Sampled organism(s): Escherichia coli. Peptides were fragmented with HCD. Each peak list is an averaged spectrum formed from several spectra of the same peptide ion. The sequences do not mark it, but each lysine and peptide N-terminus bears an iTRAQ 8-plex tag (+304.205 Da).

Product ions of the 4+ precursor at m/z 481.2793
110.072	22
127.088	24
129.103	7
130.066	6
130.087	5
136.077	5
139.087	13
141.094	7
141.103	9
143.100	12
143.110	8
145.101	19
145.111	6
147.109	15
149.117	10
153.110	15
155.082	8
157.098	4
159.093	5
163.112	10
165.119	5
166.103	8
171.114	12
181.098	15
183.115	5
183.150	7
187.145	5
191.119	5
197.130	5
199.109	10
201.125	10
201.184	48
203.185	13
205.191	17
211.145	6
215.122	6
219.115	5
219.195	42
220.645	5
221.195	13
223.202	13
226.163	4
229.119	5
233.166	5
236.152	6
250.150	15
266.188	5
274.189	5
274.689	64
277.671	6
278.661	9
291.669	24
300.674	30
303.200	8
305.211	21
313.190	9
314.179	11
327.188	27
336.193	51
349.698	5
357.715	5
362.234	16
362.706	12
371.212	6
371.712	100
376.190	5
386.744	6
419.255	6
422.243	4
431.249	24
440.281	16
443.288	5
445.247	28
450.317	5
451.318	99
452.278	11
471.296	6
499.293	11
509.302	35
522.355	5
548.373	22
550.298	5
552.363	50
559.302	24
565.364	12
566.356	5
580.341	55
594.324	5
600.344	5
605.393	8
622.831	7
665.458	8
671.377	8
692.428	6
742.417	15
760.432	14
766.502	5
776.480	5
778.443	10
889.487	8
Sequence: GHTAAFIDLSGPK
Estimated probability: 99%
Modifications: only the fixed ones | Chemical formula: C73[13C]14H140N22[15N]2O24 | Calculated monoisotopic mass: 1921.0883 Da | Matched intensity: 49% | Order taken from the database: I7-D8
Fragment assignments:
110.072: imm. H
127.088: internal GP-CO
155.082: internal GP
183.115: internal LS-H2O
191.119: internal AF-CO
201.125: internal LS
219.115: internal AF
226.163: y1^2+
229.119: internal ID
250.150: b2^2+
274.689: y2^2+
291.669: b3-H2O^2+
300.674: b3^2+
303.200: y3^2+
305.211: tag ion
327.188: b4-H2O^2+
336.193: b4^2+
362.234: b1
362.706: b5-H2O^2+
371.712: b5^2+
376.190: internal FID
445.247: b6^2+
451.318: y1
471.296: a2
499.293: b2
548.373: y2
550.298: b8-H2O^2+
559.302: b8^2+
600.344: b3
605.393: y3
671.377: b4
692.428: y4
742.417: b5
889.487: b6